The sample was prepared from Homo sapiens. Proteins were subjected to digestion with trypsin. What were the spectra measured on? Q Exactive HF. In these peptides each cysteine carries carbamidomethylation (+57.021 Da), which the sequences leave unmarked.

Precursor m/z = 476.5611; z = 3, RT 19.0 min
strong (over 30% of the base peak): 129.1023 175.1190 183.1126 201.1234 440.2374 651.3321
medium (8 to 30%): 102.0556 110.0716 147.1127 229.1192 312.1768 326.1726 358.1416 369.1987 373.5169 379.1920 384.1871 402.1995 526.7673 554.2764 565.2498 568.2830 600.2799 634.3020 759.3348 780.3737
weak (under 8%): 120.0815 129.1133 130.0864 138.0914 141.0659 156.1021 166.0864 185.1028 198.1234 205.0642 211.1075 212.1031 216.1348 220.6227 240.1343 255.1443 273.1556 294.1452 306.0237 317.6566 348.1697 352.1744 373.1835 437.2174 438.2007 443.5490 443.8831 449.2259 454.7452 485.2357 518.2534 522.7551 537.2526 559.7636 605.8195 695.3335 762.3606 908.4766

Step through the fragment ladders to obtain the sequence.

Precursor: m/z 476.5611; charge: 3+; neutral mass: 1426.661 Da.

With water plus a proton (19.018) as the starting point, the y ladder from the C-terminus reads:
y1 175.1190: +156.1012 = R
y2 312.1768: +137.0578 = H
y3 369.1987: +57.0219 = G
y4 440.2374: +71.0387 = A
y5 554.2764: +114.0390 = N
y6 651.3321: +97.0557 = P
y7 780.3737: +129.0416 = E
y8 908.4766: +128.1029 = K
What remains between the final y ion and the whole peptide (MH+)? 519.19 = an unassigned stretch

These singly charged ions give only part of the sequence: [519.19 Da]KEPNAGHR.

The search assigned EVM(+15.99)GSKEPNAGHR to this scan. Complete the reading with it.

EVM(+15.99)GS accounts for the 519.19 gap (calc. 519.200).
Calculated mass 1426.662 Da; observed 1426.661 Da.

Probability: 99%
Assignments:
a1	102.06
imm. H	110.07
imm. R	129.11
y1	175.12
y3²⁺	185.10
internal SK-H2O	198.12
a2	201.12
internal M(+15.99)G	205.06
b2-H2O	211.11
internal PN	212.10
internal SK	216.13
y4²⁺	220.62
b2	229.12
internal GSK-H2O	255.14
internal GSK	273.16
y2	312.18
y6-NH3²⁺	317.66
y6²⁺	326.17
y3-NH3	352.17
b3-H2O	358.14
y3	369.20
internal GSKE	402.20
y4	440.24
y8²⁺	454.75
y10-NH3²⁺	518.25
y10²⁺	526.77
y5-NH3	537.25
y5	554.28
y11-CH4SO²⁺	568.28
y11²⁺	600.28
y6-NH3	634.30
y6	651.33
b7-H2O	759.33
y7-H2O	762.36
y7	780.37
y8	908.48